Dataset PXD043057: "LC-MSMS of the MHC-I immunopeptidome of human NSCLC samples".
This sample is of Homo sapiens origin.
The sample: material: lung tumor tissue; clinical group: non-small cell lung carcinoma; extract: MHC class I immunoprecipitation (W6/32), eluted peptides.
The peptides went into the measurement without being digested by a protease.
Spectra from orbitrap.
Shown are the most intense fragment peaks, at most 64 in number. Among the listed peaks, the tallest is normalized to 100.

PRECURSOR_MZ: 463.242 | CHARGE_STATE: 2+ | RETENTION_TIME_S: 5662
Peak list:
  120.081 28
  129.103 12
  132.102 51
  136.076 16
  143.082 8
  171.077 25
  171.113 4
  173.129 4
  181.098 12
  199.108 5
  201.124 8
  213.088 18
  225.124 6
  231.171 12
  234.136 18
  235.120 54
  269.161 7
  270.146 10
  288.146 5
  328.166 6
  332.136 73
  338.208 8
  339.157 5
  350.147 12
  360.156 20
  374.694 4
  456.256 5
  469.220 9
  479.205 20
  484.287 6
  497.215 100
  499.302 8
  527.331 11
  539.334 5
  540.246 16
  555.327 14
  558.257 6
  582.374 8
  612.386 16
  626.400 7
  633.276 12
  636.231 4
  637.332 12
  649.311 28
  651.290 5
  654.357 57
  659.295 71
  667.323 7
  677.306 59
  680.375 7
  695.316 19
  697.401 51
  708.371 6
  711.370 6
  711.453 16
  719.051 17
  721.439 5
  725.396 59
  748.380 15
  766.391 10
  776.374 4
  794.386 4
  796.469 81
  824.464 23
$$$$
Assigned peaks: y1 +L 132.102; y2 +V 231.171; b2 +HP 235.120; b3 +D 350.147; b4 +F 497.215; b6 +PT 695.316; b7 +V 794.386; b3-H2O 332.136; b4-H2O 479.205; b6-H2O 677.306; b6-H2O(2+) 339.157; b7-H2O 776.374; a4 469.220; a6 667.323; a7 766.391; int. PDF 360.156; int. PDFPT 558.257; immonium F 120.081
Match: HPDFPTVL (0.99)
PTMs: none
Elemental formula: C44H64N10O12
Explained intensity: 40%
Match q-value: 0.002
Protein: Structural maintenance of chromosomes protein 6 (SMC6, Q96SB8)